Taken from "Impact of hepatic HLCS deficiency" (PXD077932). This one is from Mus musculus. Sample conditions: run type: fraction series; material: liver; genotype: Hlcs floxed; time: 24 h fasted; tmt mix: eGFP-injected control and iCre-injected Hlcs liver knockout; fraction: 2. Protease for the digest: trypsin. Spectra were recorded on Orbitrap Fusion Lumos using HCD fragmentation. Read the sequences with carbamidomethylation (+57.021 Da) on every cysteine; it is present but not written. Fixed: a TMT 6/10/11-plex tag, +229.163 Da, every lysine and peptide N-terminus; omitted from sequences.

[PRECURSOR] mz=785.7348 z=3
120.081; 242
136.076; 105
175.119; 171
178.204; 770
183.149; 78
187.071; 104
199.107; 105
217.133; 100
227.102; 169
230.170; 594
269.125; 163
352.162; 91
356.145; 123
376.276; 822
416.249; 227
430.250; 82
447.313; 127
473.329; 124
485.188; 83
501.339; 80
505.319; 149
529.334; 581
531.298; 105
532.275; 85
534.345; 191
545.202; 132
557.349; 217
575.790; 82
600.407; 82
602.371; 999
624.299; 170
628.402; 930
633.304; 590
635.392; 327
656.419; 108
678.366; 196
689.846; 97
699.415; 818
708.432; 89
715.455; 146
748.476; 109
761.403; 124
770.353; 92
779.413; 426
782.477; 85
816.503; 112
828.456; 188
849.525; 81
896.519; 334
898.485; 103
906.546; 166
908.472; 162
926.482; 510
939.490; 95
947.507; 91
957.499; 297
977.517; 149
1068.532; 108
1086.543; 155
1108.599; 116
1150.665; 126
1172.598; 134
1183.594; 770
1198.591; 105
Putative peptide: WIVPGGGM(ox)EPEEEPSVAAVR - 0.99
PTMs: oxidation on M8 | Calculated monoisotopic mass: 2354.1779 Da | Observed mass: 2354.183 Da
Annotation: y1 at 175.119, internal EP-28 at 199.107, internal EP at 227.102, intact tag at 230.170, internal PGGG at 269.125, internal EPE at 356.145, b1 at 416.249, internal EPEE at 485.188, a2 at 501.339, b2 at 529.334, internal PGGGM(ox)E at 545.202, a3 at 600.407, b3 at 628.402, y7 at 699.415, b5 at 782.477, y8 at 828.456, b7 at 896.519, y9-18 at 939.490, y9 at 957.499, y10-18 at 1068.532, y10 at 1086.543, b9-64 at 1108.599, b9 at 1172.598, y11 at 1183.594